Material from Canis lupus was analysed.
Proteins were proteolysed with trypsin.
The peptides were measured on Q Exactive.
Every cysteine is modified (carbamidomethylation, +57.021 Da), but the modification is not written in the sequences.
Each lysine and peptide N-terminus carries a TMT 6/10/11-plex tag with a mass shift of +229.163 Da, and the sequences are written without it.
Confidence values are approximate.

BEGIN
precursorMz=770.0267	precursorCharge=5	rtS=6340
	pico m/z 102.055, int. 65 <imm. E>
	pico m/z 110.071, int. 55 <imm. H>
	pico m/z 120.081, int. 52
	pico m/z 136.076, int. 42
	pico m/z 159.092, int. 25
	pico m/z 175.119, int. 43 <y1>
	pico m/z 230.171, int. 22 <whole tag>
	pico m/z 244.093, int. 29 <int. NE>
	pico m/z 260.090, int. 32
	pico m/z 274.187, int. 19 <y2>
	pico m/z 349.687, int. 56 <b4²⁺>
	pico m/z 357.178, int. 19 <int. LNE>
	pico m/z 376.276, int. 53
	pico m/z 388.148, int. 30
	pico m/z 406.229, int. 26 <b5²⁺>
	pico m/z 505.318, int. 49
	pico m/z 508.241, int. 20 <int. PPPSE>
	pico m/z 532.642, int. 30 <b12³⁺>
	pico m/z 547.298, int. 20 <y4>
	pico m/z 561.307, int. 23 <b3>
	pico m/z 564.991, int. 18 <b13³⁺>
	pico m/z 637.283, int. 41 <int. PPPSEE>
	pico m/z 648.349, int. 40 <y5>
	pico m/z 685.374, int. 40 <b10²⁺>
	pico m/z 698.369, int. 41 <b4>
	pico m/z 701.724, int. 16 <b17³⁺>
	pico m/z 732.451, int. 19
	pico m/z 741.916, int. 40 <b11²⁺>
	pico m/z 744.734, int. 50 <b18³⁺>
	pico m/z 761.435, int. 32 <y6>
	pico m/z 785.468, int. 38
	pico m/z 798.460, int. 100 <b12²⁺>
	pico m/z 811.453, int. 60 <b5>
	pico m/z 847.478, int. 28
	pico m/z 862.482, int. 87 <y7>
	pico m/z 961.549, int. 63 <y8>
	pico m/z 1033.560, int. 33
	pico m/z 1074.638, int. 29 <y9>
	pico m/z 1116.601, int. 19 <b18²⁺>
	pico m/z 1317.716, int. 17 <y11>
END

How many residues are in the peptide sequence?
32 amino acid residues.

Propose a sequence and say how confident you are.
TTEHIPPQVHLLPPPSEELALNELVTLTCLVR [very high, 99%]

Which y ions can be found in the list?
y1, y2, y4, y5, y6, y7, y8, y9 and y11.

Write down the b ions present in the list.
b3, b4, b5, b10, b11, b12, b13, b17 and b18.

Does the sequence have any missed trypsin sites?
Missed sites: 0.